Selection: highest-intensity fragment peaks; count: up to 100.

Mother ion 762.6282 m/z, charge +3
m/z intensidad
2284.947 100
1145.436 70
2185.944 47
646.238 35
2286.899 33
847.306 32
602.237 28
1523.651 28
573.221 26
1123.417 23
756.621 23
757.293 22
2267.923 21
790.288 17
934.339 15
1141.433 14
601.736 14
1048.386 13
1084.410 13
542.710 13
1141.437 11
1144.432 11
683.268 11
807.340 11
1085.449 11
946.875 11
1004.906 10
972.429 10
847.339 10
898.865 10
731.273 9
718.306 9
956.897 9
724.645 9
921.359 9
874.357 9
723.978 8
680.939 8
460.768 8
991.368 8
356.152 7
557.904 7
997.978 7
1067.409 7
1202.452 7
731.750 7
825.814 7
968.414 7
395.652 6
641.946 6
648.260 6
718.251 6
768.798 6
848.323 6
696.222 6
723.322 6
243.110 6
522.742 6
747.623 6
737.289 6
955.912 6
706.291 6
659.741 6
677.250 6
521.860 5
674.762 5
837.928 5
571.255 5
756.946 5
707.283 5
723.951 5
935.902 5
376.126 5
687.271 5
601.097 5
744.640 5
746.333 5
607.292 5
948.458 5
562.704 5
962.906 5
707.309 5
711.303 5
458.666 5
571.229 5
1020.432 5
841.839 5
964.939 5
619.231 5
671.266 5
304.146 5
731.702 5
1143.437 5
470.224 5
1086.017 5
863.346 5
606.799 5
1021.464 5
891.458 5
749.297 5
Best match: NM[Oxidation]GGPYGGGNYGPGGSGGSGGY[Phospho]GGR
Match confidence: near certain, 99%
Calculated mass: 2284.8593 Da
Intensity explained: 36%
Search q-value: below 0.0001
Residues the ladder does not order: N1-G4, P5-Y6, G9-N10, G18-S19, G20-R25
Identified fragments:
376.13: b4
395.65: y8^2+
458.67: y10-H2O^2+
573.22: y13^2+
601.74: y14^2+
646.24: y6
674.76: y15-NH3^2+
683.27: y15^2+
731.27: y16-H2O^2+
756.62: parent-H2O^3+
756.95: parent-NH3^3+
768.80: y17^2+
790.29: y8
825.81: y19^2+
847.31: y9
921.36: b10
934.34: y10
946.88: y21-H2O^2+
991.37: y11
1048.39: y12
1067.41: b11-NH3
1084.41: b11
1123.42: b12-H2O
1141.44: b12
1143.44: parent^2+
1145.44: y13
1202.45: y14

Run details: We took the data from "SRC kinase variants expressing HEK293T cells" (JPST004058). Sampled organism(s): Homo sapiens. Sample details: strain: HEK293T; material: cell lysate; extract: TiO2 phosphopeptide enrichment. Protease for the digest: trypsin.